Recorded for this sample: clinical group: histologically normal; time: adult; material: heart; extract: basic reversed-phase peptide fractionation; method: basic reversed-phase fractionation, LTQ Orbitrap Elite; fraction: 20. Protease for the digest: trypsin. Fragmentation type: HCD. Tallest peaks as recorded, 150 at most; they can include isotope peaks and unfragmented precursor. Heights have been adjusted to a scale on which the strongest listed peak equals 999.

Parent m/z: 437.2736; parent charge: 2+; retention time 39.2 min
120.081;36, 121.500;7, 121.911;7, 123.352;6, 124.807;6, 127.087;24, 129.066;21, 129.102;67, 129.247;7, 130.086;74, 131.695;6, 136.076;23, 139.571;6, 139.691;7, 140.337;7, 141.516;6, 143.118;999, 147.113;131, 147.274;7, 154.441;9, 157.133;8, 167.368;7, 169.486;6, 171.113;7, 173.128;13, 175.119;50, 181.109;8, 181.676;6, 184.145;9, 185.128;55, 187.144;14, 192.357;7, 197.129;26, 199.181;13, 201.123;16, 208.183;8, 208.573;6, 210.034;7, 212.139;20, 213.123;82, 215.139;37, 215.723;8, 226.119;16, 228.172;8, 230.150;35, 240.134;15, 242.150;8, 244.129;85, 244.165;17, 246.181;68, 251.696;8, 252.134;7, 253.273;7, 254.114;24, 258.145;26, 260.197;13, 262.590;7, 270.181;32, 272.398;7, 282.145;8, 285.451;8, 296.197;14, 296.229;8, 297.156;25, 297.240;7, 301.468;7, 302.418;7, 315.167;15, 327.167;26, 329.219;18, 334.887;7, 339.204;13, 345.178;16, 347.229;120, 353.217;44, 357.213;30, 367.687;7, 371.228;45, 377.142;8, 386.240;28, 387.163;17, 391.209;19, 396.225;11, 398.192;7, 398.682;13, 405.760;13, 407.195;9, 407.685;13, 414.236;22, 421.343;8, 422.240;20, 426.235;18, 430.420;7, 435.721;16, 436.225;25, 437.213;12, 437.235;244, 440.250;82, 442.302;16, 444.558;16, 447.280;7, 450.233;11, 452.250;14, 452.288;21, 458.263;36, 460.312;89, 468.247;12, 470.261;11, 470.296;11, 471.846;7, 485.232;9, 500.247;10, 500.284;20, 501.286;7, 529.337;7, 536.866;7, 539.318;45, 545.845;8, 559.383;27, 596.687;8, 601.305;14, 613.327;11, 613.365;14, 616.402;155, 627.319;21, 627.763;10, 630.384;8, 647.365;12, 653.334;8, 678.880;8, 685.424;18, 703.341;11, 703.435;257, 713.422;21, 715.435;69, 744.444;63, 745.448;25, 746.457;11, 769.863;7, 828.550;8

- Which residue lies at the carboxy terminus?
  Lysine (K).

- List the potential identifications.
  [+42.0106]-KSGVLTVK (secure, 98%)

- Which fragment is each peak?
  [(143.12, "a1"), (703.44, "y7"), (616.40, "y6"), (147.11, "y1"), (347.23, "y3"), (460.31, "y4"), (244.13, "int SGV"), (130.09, "y1-17"), (246.18, "y2"), (129.10, "y1-18"), (371.23, "int GVLT"), (215.14, "int LT"), (230.15, "a2"), (270.18, "int GVL"), (357.21, "int SGVL"), (386.24, "a4"), (559.38, "y5"), (197.13, "int LT-18"), (258.15, "b2"), (297.16, "b3-18"), (414.24, "b4"), (329.22, "y3-18"), (685.42, "y7-18"), (201.12, "int TV"), (226.12, "int SGV-18"), (442.30, "y4-18"), (240.13, "b2-18"), (315.17, "b3"), (187.14, "int LT-28"), (173.13, "int TV-28"), (396.23, "b4-18"), (228.17, "y2-18"), (171.11, "b1")]

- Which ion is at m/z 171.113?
  m/z: 171.113 | Ion: b1 | Description: the first residue (K), charge 1+

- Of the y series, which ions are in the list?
  y1, y2, y3, y4, y5, y6 and y7.

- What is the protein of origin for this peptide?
  DNA repair-scaffolding protein (SPIDR, Q14159), residues 295 to 302.